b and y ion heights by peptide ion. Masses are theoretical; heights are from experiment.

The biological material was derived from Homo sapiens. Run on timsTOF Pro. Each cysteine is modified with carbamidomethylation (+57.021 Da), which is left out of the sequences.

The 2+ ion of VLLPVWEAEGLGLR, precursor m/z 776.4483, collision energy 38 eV
213.160	40 "b2"
326.244	32 "b3"
345.224	32 "y3"
423.297	34 "b4"
515.330	45 "y5"
522.365	20 "b5"
644.373	51 "y6"
715.410	65 "y7"
837.487	32 "b7"
844.452	52 "y8"
1030.532	100 "y9"
1037.567	39 "b9"
1094.588	36 "b10"
1129.600	7 "y10"
1226.653	43 "y11"
1264.694	23 "b12"
1339.737	18 "y12"

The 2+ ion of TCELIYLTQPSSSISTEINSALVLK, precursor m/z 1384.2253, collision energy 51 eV
260.197	30 "y2"
359.265	28 "y3"
391.128	20 "b3"
472.349	30 "y4"
504.212	54 "b4"
543.386	14 "y5"
617.296	100 "b5"
630.419	50 "y6"
744.461	57 "y7"
780.360	46 "b6"
857.545	11 "y8"
893.444	27 "b7"
986.588	10 "y9"
994.491	24 "b8"
1122.550	24 "b9"
1174.668	18 "y11"
1287.752	15 "y12"
1393.667	30 "b12"
1461.816	5 "y14"
1548.848	27 "y15"
1645.901	24 "y16"
1680.815	24 "b15"

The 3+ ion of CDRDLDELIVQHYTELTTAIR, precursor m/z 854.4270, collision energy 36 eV
288.203	40 "y2"
432.166	54 "b3"
452.677	28 "b7^2"
509.219	59 "b8^2"
534.290	11 "y9^2"
561.336	12 "y5"
565.761	20 "b9^2"
602.820	69 "y10^2"
666.849	86 "y11^2"
674.420	48 "y6"
716.383	45 "y12^2"
747.854	52 "b12^2"
775.304	53 "b6"
803.462	74 "y7"
829.386	53 "b13^2"
879.909	63 "b14^2"
893.989	71 "y15^2"
904.346	41 "b7"
904.510	67 "y8"
944.431	100 "b15^2"
1017.431	46 "b8"
1051.497	85 "b17^2"
1067.573	45 "y9"
1130.515	11 "b9"
1143.608	70 "y19^2"
1204.632	32 "y10"
1229.583	25 "b10"
1332.691	24 "y11"
1357.642	26 "b11"

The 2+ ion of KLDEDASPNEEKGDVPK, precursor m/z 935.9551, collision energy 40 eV
244.166	100 "y2"
343.234	59 "y3"
458.261	51 "y4"
486.256	47 "b4"
515.282	31 "y5"
601.283	70 "b5"
643.377	30 "y6"
672.320	66 "b6"
759.352	14 "b7"
1199.590	54 "y11"
1228.533	34 "b11"
1356.628	35 "b12"
1385.654	54 "y13"

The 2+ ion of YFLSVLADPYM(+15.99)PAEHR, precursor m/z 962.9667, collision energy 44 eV
311.139	48 "b2"
312.178	63 "y2"
424.223	21 "b3"
511.255	100 "b4"
512.258	20 "y4"
609.310	71 "y5"
610.324	48 "b5"
723.408	37 "b6"
756.346	27 "y6"
794.445	16 "b7"
909.472	46 "b8"
1016.462	69 "y8"
1131.489	28 "y9"
1202.526	17 "y10"
1315.610	33 "y11"
1316.623	8 "b11"
1414.678	22 "y12"
1613.756	33 "b14"

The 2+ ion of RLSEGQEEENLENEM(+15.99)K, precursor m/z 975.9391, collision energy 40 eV
423.191	61 "y3"
486.267	100 "b4"
537.234	39 "y4"
671.347	29 "b6"
779.360	51 "y6"
800.390	72 "b7"
929.432	49 "b8"
1172.518	20 "b10"
1414.645	31 "b12"

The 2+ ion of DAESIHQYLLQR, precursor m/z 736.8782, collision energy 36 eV
303.178	61 "y2"
316.114	6 "b3"
403.146	53 "b4"
416.262	26 "y3"
516.230	38 "b5"
529.346	31 "y4"
653.289	35 "b6"
692.409	100 "y5"
781.348	50 "b7"
820.468	57 "y6"
944.411	47 "b8"
957.526	65 "y7"
1057.495	25 "b9"
1070.611	14 "y8"
1157.643	26 "y9"
1286.685	30 "y10"

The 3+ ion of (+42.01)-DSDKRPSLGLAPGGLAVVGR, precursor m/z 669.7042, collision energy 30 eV
331.209	42 "y3"
413.251	100 "y9^2"
430.277	37 "y4"
448.769	26 "y10^2"
501.314	6 "y5"
556.291	40 "b10^2"
591.809	58 "b11^2"
614.398	10 "y6"
640.336	34 "b12^2"
644.300	11 "b5"
671.420	26 "y7"
697.357	18 "b14^2"
728.441	38 "y8"
789.418	26 "b16^2"
824.504	11 "y17^2"
825.494	41 "y9"
896.531	24 "y10"
998.490	11 "b9"
1111.574	10 "b10"
1182.611	17 "b11"

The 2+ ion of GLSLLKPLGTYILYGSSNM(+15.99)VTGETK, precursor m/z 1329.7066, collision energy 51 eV
258.145	100 "b3"
371.229	53 "b4"
484.313	55 "b5"
612.408	30 "b6"
709.461	14 "b7"
822.545	45 "b8"
895.419	47 "y8"
1069.483	25 "y10"
1143.677	11 "b11"

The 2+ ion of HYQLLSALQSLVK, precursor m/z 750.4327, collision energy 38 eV
301.130	100 "b2"
359.265	34 "y3"
429.188	15 "b3"
446.297	45 "y4"
542.272	55 "b4"
574.356	38 "y5"
655.356	29 "b5"
687.440	14 "y6"
742.388	27 "b6"
758.477	55 "y7"
813.425	42 "b7"
845.509	18 "y8"
926.509	6 "b8"
958.593	7 "y9"
1071.677	36 "y10"
1141.600	33 "b10"
1199.736	27 "y11"

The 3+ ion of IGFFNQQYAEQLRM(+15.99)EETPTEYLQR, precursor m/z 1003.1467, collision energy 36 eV
318.181	26 "b3"
465.250	38 "b4"
579.293	30 "b5"
707.351	23 "b6"
708.367	21 "y5"
784.872	48 "y12^2"
798.402	38 "b13^2"
835.410	39 "b7"
841.414	51 "y13^2"
871.920	54 "b14^2"
905.444	20 "y14^2"
906.468	100 "y7"
936.441	26 "b15^2"
969.965	40 "y15^2"
998.473	62 "b8"
1000.962	41 "b16^2"
1005.483	49 "y16^2"
1007.516	43 "y8"
1051.486	38 "b17^2"
1069.510	9 "b9"
1087.015	46 "y17^2"
1151.044	57 "y18^2"
1215.057	41 "b20^2"
1215.074	21 "y19^2"
1265.601	51 "y10"
1272.095	46 "y20^2"
1345.629	60 "y21^2"

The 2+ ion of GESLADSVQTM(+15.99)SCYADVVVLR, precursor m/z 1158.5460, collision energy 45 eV
288.203	75 "y2"
486.340	71 "y4"
585.408	91 "y5"
700.435	97 "y6"
759.352	100 "b8"
887.411	63 "b9"
934.536	93 "y8"
1222.526	15 "b12"

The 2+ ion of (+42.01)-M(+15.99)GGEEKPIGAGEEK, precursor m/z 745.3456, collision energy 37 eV
276.155	48 "y2"
304.096	59 "b3"
405.198	56 "y3"
433.139	38 "b4"
462.219	51 "y4"
533.257	49 "y5"
562.181	58 "b5"
590.278	100 "y6"
690.276	31 "b6"
703.362	63 "y7"
787.329	71 "b7"
800.415	65 "y8"
900.413	48 "b8"
928.510	32 "y9"
957.435	58 "b9"
1028.472	23 "b10"
1057.552	20 "y10"
1085.493	38 "b11"
1214.536	65 "b12"
1300.638	12 "y13"